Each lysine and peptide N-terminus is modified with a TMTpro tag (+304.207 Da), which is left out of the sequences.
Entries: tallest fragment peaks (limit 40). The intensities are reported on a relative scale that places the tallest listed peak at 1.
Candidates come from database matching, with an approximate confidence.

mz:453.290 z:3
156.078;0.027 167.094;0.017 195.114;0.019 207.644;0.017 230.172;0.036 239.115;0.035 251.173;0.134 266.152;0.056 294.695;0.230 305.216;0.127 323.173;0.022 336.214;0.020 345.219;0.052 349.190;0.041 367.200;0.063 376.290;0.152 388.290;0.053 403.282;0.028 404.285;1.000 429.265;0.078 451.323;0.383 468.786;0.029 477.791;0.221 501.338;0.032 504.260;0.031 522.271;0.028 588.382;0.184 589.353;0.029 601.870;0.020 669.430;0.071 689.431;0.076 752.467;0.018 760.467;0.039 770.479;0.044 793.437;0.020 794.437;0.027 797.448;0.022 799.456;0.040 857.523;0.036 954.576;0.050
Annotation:
195.114 → PP internal
239.115 → TH internal
266.152 → PPA internal
294.695 → y2²⁺
305.216 → cleaved tag
336.214 → y3-H2O²⁺
345.219 → y3²⁺
367.200 → PPAT internal
376.290 → a1
404.285 → b1
429.265 → y5²⁺
451.323 → y1
468.786 → y6-H2O²⁺
477.791 → y6²⁺
501.338 → b2
504.260 → PPATH internal
588.382 → y2
669.430 → b4
689.431 → y3
752.467 → b5-H2O
760.467 → y4
770.479 → b5
857.523 → y5
954.576 → y6
Top candidate: VPPATHK
ID confidence: 99%
Alternatives: none found
Formula: C50[13C]14H106N12[15N]4O15
Theoretical neutral mass: 1356.8375 Da
Backbone bonds with an ion: 6 of 6
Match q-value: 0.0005
Source protein: Hsc70-interacting protein (St13, Q99L47)
Position in protein: 42-48
Observed mass: 1356.848 Da
Order not fixed by the main ion series: none

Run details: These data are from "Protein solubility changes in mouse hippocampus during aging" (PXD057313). The biological material was derived from Mus musculus. Proteolytic enzyme: trypsin. Fragmentation: HCD; instrument: Orbitrap Exploris 480.